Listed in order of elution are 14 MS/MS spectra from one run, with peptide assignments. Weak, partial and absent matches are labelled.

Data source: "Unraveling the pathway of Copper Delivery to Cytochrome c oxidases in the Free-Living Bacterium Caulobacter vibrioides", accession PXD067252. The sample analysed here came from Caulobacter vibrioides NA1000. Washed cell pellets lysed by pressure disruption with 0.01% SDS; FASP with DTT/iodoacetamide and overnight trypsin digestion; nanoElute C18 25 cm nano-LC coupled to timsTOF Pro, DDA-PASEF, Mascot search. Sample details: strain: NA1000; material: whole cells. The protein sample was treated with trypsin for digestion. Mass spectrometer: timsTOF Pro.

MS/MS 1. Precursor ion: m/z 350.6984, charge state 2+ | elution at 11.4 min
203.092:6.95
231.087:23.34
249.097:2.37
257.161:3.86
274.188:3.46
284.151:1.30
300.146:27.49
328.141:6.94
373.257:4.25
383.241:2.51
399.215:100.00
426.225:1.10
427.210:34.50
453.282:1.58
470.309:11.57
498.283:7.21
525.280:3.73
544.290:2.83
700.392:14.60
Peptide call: ARGPSGR 50%
Precursor neutral mass: 699.382 Da
Labelled peaks: nothing assigned

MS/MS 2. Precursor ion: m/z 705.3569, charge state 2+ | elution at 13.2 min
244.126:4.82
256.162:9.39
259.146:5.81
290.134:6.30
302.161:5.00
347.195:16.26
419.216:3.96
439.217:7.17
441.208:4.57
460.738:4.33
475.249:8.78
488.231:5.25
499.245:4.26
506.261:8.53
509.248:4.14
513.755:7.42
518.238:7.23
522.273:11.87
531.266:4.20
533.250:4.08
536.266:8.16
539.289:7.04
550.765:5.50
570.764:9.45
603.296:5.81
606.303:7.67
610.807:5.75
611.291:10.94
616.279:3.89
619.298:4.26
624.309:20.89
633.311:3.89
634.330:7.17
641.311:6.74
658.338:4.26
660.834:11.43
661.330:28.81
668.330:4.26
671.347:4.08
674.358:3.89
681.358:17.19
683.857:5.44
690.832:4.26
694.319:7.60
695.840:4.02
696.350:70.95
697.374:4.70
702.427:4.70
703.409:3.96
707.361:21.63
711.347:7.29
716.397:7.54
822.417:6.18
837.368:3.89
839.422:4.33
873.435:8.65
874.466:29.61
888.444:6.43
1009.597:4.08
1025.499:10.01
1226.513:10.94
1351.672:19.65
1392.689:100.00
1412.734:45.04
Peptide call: no reliable match
Precursor neutral mass: 1408.699 Da

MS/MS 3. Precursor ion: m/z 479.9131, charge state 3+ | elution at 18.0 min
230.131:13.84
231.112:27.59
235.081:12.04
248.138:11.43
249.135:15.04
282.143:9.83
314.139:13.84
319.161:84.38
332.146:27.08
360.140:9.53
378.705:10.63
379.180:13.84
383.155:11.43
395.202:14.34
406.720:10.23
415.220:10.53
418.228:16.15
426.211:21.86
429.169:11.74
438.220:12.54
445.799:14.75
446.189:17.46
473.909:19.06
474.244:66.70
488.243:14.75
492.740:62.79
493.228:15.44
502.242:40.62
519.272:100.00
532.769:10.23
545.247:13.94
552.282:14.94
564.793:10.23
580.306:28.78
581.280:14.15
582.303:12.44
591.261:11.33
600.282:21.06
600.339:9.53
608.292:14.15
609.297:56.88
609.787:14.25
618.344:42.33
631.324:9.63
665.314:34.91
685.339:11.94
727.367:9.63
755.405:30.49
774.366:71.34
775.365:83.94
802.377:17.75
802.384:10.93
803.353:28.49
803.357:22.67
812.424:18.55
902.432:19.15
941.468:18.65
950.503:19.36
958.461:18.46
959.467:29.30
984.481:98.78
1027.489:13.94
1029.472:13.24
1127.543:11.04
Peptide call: no confident match
Precursor neutral mass: 1436.717 Da

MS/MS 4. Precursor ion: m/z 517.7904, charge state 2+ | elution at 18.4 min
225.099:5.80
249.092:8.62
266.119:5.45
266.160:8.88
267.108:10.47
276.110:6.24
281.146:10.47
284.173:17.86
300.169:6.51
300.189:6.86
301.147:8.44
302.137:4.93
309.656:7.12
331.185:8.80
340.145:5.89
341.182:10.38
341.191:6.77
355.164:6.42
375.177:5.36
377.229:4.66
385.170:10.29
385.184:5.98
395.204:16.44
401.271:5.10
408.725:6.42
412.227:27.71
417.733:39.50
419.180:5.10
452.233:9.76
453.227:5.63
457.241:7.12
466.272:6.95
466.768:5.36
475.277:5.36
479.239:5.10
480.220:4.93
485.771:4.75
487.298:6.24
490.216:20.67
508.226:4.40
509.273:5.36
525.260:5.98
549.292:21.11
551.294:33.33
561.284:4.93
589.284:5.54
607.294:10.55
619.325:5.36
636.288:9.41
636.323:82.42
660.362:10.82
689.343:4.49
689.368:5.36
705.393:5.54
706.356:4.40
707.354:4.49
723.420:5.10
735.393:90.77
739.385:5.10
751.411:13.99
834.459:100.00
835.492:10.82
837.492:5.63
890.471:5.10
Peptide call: not identified
Precursor neutral mass: 1033.566 Da

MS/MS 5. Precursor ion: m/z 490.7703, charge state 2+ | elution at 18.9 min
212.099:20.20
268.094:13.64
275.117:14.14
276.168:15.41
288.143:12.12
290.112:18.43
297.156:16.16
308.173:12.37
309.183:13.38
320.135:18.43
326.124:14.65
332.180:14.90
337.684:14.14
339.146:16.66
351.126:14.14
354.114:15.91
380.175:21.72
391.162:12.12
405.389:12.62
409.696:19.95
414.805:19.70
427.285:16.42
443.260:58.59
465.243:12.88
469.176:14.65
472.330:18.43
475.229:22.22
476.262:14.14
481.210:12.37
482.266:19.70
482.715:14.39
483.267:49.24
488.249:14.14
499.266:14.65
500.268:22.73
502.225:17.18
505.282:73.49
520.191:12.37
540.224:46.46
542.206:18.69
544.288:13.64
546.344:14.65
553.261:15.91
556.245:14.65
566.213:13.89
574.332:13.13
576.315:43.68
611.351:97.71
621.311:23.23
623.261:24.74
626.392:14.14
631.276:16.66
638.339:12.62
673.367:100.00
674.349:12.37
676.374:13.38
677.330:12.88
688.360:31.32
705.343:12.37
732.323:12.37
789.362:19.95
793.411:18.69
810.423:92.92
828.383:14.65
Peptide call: none found
Precursor neutral mass: 979.526 Da

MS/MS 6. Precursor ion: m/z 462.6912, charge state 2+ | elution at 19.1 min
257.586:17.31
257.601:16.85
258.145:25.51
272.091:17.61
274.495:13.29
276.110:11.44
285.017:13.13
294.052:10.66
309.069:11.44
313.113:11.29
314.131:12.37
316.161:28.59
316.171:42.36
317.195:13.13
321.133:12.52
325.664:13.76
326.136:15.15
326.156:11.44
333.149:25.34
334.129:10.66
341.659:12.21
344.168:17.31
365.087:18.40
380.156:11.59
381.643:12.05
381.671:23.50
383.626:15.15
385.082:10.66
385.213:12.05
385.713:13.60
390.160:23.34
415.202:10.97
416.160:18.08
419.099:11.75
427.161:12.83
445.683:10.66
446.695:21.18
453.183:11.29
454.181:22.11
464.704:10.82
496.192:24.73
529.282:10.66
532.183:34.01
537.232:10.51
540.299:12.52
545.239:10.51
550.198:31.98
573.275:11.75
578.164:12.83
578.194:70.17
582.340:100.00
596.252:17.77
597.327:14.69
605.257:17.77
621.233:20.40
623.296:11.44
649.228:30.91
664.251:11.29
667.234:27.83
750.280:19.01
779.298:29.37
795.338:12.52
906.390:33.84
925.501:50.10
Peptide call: none found
Precursor neutral mass: 923.368 Da

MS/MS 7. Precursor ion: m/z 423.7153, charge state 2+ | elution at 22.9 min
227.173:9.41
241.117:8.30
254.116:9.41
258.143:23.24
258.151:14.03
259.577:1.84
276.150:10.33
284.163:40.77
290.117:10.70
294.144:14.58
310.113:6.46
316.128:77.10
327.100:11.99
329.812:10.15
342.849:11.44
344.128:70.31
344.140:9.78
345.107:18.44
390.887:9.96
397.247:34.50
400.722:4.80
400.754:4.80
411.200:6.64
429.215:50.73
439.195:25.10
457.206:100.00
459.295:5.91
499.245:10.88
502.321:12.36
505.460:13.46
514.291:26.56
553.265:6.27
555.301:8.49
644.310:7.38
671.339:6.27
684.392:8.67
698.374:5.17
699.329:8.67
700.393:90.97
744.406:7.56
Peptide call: unidentified
Precursor neutral mass: 845.416 Da

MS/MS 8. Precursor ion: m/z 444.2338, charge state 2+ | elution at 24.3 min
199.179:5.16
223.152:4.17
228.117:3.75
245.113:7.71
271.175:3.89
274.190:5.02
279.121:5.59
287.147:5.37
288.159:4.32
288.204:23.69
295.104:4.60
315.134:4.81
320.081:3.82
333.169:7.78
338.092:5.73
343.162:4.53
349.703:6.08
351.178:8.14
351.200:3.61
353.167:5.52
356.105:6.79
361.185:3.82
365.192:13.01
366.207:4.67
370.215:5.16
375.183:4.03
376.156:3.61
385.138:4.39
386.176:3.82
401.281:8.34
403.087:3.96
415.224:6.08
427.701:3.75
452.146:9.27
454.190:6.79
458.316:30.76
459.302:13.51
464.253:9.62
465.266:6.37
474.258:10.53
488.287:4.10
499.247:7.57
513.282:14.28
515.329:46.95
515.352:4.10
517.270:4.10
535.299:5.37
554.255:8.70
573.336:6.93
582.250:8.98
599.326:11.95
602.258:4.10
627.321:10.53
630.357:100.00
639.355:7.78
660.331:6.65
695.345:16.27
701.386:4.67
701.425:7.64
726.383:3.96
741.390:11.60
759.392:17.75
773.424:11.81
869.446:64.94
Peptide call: DAAGLDAVR 35%
Precursor neutral mass: 886.453 Da
Labelled peaks:
- y(6), 630.357
- b(8)-H2O, 695.345
- y(5), 573.336
- y(2), 274.190
- b(4), 315.134
- y(7), 701.386
- y(7) 2+, 351.200

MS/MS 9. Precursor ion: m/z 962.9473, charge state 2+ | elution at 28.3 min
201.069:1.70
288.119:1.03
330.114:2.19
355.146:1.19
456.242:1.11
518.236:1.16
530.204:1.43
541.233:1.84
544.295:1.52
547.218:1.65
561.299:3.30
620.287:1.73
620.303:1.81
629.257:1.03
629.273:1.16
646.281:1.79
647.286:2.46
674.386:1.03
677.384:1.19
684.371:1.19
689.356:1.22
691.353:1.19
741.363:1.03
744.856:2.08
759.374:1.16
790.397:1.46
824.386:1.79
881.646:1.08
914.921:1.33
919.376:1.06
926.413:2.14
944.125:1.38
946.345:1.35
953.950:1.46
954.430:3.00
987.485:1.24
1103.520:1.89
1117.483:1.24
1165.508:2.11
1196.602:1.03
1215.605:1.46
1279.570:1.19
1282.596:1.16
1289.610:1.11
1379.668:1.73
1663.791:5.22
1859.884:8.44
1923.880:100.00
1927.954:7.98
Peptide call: no reliable match
Precursor neutral mass: 1923.880 Da
Part of the spectrum fits: EMSAQVLDNM[+15.9949]DIEKER/2 at m/z 962.44, with b(5) 547.218, y(4) 561.299, y(5) 674.386, b(7) 759.374, y(9) 1165.508, y(14) 1663.791

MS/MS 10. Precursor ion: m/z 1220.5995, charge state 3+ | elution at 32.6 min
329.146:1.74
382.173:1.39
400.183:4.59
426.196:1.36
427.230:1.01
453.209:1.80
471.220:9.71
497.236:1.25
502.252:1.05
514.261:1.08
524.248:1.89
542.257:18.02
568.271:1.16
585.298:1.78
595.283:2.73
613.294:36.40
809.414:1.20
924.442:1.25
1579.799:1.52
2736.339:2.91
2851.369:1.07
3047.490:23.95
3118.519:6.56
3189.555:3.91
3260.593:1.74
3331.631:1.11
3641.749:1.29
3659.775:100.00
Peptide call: not identified
Precursor neutral mass: 3658.777 Da

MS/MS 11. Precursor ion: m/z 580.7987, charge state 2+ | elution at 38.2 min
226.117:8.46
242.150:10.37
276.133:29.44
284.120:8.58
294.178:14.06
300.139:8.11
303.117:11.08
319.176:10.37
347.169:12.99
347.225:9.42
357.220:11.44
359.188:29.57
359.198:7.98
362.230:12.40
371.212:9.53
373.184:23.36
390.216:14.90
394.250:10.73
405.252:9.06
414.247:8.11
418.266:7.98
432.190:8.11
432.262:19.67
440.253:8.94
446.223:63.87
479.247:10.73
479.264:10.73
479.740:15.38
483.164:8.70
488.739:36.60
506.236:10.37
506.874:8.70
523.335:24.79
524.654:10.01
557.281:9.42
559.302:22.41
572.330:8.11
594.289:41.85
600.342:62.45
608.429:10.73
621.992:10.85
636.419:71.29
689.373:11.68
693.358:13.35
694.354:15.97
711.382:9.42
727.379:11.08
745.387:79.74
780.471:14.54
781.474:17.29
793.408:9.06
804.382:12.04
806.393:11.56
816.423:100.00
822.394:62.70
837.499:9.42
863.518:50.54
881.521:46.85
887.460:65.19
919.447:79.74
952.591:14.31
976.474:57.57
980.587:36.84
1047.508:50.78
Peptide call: C[+57.0215]LASTPWVAR 50%
Precursor neutral mass: 1159.583 Da
Labelled peaks:
- y(7), 816.423
- y(8), 887.460
- y(6)-H2O, 711.382
- b(4), 432.190
Apparently also in the isolation window: AGFAAWISPDK/2 at m/z 581.80, with b(3) 276.133, b(4) 347.169, y(4) 446.223, y(6) 745.387

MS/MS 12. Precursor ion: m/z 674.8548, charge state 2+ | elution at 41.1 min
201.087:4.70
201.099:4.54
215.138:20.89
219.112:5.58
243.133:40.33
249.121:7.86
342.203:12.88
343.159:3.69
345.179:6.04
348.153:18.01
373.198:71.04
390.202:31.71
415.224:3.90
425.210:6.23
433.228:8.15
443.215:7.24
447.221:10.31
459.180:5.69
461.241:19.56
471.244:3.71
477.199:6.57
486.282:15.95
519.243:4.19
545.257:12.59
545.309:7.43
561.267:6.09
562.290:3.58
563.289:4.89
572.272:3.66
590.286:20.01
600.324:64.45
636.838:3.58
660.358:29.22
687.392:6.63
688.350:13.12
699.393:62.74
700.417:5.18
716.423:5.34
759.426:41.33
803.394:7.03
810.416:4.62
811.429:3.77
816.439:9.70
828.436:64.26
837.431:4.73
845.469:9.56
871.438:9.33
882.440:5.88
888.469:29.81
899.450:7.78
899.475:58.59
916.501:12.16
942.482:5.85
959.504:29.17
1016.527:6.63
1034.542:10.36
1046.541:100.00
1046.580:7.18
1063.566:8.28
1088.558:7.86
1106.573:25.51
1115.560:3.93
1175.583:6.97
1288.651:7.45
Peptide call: unidentified
Precursor neutral mass: 1347.695 Da

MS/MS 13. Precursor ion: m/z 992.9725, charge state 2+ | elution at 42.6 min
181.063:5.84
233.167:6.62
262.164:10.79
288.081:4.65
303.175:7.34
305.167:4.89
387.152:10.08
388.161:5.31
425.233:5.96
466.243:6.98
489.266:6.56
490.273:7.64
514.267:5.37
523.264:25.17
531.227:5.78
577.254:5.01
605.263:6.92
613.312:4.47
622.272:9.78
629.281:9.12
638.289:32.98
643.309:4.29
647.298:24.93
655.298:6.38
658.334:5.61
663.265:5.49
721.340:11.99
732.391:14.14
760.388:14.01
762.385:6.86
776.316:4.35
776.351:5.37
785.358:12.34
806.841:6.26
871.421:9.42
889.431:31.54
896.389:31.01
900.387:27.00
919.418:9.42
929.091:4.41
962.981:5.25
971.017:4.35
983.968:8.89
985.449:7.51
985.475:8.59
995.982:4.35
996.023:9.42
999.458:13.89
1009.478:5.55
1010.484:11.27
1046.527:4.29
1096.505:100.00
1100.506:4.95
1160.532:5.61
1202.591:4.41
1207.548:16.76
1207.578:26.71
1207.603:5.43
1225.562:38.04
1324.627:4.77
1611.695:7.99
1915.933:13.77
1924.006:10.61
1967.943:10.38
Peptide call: unidentified
Precursor neutral mass: 1983.930 Da

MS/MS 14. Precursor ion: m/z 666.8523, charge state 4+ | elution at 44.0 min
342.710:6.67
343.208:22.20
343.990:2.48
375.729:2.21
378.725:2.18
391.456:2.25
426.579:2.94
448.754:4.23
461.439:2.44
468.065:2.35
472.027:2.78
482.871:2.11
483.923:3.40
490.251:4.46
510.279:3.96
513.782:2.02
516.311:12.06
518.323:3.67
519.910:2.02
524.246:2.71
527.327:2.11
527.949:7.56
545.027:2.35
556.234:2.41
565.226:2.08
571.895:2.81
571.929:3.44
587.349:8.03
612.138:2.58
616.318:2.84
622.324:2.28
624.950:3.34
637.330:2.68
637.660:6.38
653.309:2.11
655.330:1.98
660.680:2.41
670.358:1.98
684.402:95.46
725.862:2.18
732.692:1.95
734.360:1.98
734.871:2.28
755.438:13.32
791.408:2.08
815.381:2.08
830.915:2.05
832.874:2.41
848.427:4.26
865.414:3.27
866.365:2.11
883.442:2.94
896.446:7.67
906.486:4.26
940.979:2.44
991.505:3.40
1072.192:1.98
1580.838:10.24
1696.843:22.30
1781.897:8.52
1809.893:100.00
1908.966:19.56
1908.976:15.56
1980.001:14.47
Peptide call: no confident match
Precursor neutral mass: 2663.380 Da